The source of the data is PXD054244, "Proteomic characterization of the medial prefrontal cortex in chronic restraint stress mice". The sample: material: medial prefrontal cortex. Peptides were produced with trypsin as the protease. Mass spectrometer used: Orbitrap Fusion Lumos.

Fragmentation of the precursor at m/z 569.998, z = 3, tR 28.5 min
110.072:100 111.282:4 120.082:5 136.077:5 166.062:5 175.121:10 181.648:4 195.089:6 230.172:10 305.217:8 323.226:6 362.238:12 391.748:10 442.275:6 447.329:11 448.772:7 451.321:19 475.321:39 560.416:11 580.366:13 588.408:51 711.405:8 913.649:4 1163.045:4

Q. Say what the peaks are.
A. 451.321 y_1+ +K[TMTpro], 580.366 y_2+ +E, 711.405 y_3+ +M, 362.238 b_1+ +[TMTpro]-G, 475.321 b_2+ +L, 588.408 b_3+ +L, 391.748 b_5++ +HG, 448.772 b_6++ +N, 447.329 a_2+, 560.416 a_3+, 195.089 int. HG, 110.072 imm(H), 305.217 tag ion

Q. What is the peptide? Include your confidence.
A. [TMTpro]-GLLHGNTMEK[TMTpro] (99%)

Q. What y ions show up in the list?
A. y1, y2 and y3.